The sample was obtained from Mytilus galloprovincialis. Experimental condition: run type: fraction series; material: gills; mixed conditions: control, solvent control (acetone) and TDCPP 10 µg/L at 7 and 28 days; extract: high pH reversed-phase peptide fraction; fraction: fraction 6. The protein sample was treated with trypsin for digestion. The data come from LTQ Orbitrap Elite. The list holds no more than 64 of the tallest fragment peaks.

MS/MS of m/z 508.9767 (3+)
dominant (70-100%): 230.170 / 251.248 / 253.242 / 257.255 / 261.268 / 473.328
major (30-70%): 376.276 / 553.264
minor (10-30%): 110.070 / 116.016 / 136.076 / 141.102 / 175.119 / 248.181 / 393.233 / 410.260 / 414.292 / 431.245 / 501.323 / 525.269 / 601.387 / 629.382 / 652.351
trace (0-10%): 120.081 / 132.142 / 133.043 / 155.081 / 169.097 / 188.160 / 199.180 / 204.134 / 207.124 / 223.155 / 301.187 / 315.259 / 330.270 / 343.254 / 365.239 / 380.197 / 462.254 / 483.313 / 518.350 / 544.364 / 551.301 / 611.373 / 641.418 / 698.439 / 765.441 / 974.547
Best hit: [+229.1629]-IASQPTGPAPK[+229.1629] - 0.99
Elemental formula: C63[13C]8H119N15[15N]2O19; Precursor error: +0.4 ppm; Matched intensity: 31%; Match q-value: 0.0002; Residues the ladder does not order: P5-T6
Ion assignments: intact tag = 230.17, a1 = 315.26, b1 = 343.25, y1 = 376.28, b2 = 414.29, y2 = 473.33, b3-H2O = 483.31, b3 = 501.32, y3 = 544.36, a4 = 601.39, b4-H2O = 611.37, b4 = 629.38, y4 = 641.42, y5 = 698.44